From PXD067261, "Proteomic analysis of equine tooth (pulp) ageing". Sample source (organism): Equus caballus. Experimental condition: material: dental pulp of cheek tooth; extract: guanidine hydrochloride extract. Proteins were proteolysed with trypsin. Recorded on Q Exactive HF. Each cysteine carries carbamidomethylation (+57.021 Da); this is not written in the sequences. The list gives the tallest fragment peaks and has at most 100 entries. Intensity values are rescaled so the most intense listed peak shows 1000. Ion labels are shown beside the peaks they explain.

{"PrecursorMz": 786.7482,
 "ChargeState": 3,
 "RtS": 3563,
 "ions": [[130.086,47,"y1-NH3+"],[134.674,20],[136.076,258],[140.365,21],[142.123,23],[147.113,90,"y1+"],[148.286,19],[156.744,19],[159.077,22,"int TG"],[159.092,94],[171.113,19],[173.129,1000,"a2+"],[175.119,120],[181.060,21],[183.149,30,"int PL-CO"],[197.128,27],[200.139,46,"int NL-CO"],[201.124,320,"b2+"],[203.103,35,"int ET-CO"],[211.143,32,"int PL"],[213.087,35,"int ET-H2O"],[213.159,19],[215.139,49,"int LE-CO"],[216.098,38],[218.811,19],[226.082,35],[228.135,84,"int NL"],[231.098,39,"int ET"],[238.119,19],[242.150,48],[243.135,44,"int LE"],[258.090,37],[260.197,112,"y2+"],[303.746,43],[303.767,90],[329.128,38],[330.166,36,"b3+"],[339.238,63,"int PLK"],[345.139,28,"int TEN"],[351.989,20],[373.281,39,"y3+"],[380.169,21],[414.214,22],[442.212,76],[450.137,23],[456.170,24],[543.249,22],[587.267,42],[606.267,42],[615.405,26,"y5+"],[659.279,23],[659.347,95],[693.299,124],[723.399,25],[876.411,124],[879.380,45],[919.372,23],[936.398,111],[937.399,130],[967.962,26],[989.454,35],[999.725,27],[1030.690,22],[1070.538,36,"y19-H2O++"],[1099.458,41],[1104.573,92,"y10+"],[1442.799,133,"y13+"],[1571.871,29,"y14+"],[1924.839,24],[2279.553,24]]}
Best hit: SLETENLEPLKSTGEDLEILK
Assignment confidence: probable
Molecular formula: C102H172N24O39 | Mass error: +0.6 ppm | Explained intensity: 53% | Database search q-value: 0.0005 | Protein match: Nestin (NES, F6YXF3) | Organism: Equus caballus | Precursor neutral mass: 2357.223 Da